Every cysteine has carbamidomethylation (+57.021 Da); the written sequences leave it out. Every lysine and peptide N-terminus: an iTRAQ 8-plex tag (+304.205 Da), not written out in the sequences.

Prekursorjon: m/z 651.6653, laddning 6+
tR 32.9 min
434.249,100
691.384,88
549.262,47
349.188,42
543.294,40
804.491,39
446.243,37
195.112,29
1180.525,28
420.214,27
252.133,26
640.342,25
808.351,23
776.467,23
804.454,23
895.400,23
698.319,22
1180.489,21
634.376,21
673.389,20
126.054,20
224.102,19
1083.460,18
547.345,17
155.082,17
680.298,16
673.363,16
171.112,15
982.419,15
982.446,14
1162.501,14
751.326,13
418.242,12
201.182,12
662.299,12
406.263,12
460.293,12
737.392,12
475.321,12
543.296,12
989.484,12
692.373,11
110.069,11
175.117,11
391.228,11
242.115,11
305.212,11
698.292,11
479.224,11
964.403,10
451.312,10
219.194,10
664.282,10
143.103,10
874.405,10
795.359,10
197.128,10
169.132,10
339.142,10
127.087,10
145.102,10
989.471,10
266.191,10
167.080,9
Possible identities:
1. ELSGLPSGPSAGSGPPPPPPGPPPPPVPTSSGSDESASR [90%]
Molecular formula: C163[13C]7H266N45[15N]O59 | Precursor mass error: +1.2 ppm | Explained intensity: 57% | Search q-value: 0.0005 | Order not fixed by the main ion series: P6-V27, S36-S38
Ion assignments: int(GP-CO) = 127.087, int(GP) = 155.082, int(GL) = 171.112, y1 = 175.117, int(PV) = 197.128, int(PSG) = 242.115, whole tag = 305.212, int(GPPP) = 349.188, a1 = 406.263, y4 = 420.214, b1 = 434.249, int(PPPPG) = 446.243, int(PPPPPG) = 543.296, b2 = 547.345, y5 = 549.262, b3 = 634.376, y6 = 664.282, b4-H2O = 673.389, y14-NH3²⁺ = 680.298, b4 = 691.384, y7 = 751.326, b5 = 804.491, y8 = 808.351, y18-NH3²⁺ = 874.405, y10-H2O = 964.403, y10 = 982.419, y11 = 1083.460, y12-H2O = 1162.501, y12 = 1180.525

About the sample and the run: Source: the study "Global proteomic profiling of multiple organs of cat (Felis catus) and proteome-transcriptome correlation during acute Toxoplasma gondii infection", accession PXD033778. The biological material was derived from Felis catus. Recorded for this sample: time: 7 days post-infection. Proteolysis was carried out with trypsin. Note that the instrument was TripleTOF 5600.